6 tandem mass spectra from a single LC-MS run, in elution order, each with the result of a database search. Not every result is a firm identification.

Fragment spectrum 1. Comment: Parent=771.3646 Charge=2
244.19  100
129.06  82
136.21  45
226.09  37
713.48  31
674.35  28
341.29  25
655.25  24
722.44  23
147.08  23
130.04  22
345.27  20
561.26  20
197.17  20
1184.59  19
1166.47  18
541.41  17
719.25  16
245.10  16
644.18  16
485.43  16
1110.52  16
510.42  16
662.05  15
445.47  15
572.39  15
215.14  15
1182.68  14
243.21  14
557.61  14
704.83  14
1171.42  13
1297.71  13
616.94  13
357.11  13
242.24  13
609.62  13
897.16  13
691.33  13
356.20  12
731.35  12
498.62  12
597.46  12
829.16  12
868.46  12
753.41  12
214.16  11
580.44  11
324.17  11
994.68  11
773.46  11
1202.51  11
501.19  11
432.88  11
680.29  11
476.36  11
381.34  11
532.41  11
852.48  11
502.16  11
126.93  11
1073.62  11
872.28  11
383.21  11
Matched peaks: y(2) 244.19; y(1)-H2O 129.06; y(2)-H2O 226.09; y(6) 674.35; prec-H3PO4++ 722.44; y(1) 147.08; y(3) 345.27; y(5) 561.26; b(5) 485.43; b(10) 1110.52; b(6) 572.39; y(11) 1171.42; b(13)-H3PO4 1297.71; b(2) 242.24; b(8) 868.46; b(7) 753.41; a(2) 214.16; y(12)-H3PO4 1202.51; y(11)-H3PO4 1073.62
ID: KIEGGST(+79.97)DIESTPK
Confidence: likely
Also possible: KIEGGS(+79.97)TDIESTPK, unlikely
The peaks do not settle the modification site.

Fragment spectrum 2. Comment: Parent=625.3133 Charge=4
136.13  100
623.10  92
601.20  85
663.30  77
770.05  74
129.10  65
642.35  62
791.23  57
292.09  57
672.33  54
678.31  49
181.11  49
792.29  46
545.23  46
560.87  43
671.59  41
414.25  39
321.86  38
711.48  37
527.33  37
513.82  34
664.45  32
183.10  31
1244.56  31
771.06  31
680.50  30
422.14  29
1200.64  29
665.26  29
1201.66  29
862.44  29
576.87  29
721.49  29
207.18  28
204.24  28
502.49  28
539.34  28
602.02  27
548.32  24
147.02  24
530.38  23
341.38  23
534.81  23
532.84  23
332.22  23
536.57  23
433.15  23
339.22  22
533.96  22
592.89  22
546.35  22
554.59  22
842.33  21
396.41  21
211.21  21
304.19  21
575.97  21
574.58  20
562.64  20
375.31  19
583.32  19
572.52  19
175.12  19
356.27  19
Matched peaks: y(10)++ or b(10)++ 601.20; b(5) 663.30; y(1)-H2O 129.10; b(6) 791.23; y(4) 414.25; b(5) M+1 664.45; b(10) 1200.64; b(7) 862.44; y(2) 204.24; b(4) 548.32; y(1) 147.02; b(5)++ 332.22
ID: ERDFDQAPLKPNQSSY(+79.97)KPIGK
Confidence: possible
Also possible: ERDFDQAPLKPNQS(+79.97)SYKPIGK, unlikely; ERDFDQAPLKPNQSS(+79.97)YKPIGK, unlikely
The peaks do not settle the modification site.

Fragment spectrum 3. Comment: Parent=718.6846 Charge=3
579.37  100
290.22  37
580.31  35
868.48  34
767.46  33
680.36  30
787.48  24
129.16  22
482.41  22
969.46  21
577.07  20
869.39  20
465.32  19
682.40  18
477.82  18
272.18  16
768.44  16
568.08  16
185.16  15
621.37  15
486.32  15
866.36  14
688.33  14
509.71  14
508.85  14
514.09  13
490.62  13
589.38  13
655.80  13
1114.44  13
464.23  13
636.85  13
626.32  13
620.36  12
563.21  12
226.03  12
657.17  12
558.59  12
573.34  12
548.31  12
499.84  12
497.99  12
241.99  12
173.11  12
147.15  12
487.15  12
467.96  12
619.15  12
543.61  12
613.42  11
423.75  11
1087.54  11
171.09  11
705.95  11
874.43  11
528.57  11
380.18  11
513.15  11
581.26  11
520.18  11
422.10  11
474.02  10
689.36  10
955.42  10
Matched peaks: y(5) 579.37; y(5)++ 290.22; y(5) M+1 580.31; y(8) 868.48; y(7) 767.46; y(6) 680.36; y(4) 482.41; y(9) 969.46; y(8) M+1 869.39; y(4)-NH3 465.32; y(2) 272.18; y(7) M+1 768.44; b(7)-H3PO4 688.33; b(11)-H3PO4++ 508.85; b(11) 1114.44; b(12)-H3PO4 1087.54; b(9)-H3PO4 874.43
ID: S(+79.97)SSSRNSVSAAATTSTPPLPR
Confidence: unlikely
Also possible: SSSSRNS(+79.97)VSAAATTSTPPLPR, unlikely; SSSSRNSVS(+79.97)AAATTSTPPLPR, unlikely; SS(+79.97)SSRNSVSAAATTSTPPLPR, unlikely
The peaks do not settle the modification site.

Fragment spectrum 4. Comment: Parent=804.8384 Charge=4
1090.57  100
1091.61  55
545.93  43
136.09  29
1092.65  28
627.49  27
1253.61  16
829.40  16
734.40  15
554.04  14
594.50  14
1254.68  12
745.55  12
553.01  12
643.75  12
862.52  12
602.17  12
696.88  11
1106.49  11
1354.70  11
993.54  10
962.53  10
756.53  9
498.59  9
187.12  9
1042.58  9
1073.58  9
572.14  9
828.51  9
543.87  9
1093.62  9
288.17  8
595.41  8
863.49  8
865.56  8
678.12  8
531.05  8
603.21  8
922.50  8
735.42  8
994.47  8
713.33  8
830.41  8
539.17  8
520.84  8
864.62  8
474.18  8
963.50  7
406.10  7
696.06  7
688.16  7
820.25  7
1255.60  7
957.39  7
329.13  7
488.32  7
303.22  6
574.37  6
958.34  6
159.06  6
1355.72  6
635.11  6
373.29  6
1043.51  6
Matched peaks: y(9) 1090.57; y(9) M+1 1091.61; y(9)++ 545.93; imm(Y) 136.09; y(10)++ 627.49; y(10) 1253.61; y(6) 734.40; y(10) M+1 1254.68; b(12)++ 745.55; b(9)-H3PO4++ or y(15)+++ 553.01; y(7) 862.52; b(9)++ 602.17; y(11) 1354.70; y(8) 993.54; y(9)-NH3 1073.58; y(7) M+1 863.49; y(11)++ 678.12; y(6) M+1 735.42; y(12)++ 713.33; b(5) 688.16; y(18)++ 957.39; b(8)-H3PO4++ 488.32; y(2) 303.22; y(5) 574.37; y(11) M+1 1355.72
ID: M(+15.99)S(+79.97)DEEHTFETADAGSSATYPMQC(+57.02)SALRK
Confidence: possible
Also possible: M(+15.99)SDEEHT(+79.97)FETADAGSSATYPMQC(+57.02)SALRK, unlikely; M(+15.99)SDEEHTFET(+79.97)ADAGSSATYPMQC(+57.02)SALRK, unlikely
The peaks do not settle the modification site.

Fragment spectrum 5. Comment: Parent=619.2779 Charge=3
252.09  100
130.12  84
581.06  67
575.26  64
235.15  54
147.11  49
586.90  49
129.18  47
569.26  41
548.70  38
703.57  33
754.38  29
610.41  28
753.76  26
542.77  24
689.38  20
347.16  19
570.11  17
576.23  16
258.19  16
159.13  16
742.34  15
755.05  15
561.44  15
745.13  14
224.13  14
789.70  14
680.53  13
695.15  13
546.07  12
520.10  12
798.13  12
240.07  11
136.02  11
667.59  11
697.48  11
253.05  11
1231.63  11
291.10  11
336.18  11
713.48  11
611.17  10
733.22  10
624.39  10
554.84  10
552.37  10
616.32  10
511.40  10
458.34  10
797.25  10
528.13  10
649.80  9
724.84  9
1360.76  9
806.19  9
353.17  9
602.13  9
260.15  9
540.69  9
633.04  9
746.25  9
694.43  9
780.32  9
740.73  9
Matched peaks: b(2) 252.09; y(1)-NH3 130.12; b(2)-NH3 235.15; y(1) 147.11; prec-H3PO4+++ 586.90; y(1)-H2O 129.18; y(13)-H3PO4+++ 548.70; y(11)-H3PO4++ 703.57; y(10)-H3PO4++ 610.41; y(3) 347.16; y(2)-H2O 258.19; imm(W) 159.13; a(2) 224.13; b(3)-NH3 336.18; y(8)++ 511.40; b(3) 353.17
ID: NHTWS(+79.97)EFERIEAEK
Confidence: confident
Also possible: none in contention
Molecular formula: C78H115N22O29P
Calculated monoisotopic mass: 1854.7938 Da
Explained intensity: 44%
Cleavages seen: 5 of 13

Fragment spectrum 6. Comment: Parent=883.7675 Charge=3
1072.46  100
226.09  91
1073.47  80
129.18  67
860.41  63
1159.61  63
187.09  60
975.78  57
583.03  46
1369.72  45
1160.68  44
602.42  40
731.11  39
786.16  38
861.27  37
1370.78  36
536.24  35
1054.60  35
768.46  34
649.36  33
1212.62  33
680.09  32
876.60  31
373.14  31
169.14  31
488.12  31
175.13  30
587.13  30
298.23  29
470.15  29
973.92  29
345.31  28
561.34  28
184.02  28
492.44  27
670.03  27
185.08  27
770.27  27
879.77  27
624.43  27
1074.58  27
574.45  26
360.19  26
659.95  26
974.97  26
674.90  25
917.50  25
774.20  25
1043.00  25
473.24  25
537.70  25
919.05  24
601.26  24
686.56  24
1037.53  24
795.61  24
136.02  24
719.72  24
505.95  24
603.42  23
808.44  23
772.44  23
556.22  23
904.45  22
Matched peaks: y(9) 1072.46; b(3)-H2O 226.09; y(9) M+1 1073.47; y(7) 860.41; y(10) 1159.61; b(2) 187.09; y(17)++ or b(19)-H3PO4++ 975.78; y(12) 1369.72; y(10) M+1 1160.68; y(5) 602.42; y(6) 731.11; y(7) M+1 861.27; y(12) M+1 1370.78; b(4) 373.14; b(2)-H2O 169.14; b(5) 488.12; y(1) 175.13; b(6) 587.13; b(5)-H2O 470.15; y(3) 360.19; y(4) 473.24; y(16)++ 919.05
ID: VSGEDVIIGKTT(+79.97)PISPDEEELGQR
Confidence: likely
Also possible: VSGEDVIIGKT(+79.97)TPISPDEEELGQR, unlikely; VSGEDVIIGKTTPIS(+79.97)PDEEELGQR, unlikely
The peaks do not settle the modification site.

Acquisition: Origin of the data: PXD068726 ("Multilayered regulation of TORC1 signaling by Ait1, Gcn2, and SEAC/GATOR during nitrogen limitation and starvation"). The sample was sourced from Saccharomyces cerevisiae. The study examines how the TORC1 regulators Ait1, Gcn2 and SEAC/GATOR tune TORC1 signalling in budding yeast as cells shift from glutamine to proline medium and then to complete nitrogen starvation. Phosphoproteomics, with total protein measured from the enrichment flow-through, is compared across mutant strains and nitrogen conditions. The digest was prepared with trypsin. The data come from Orbitrap Fusion Lumos. Fragment tolerance: 0.5 m/z.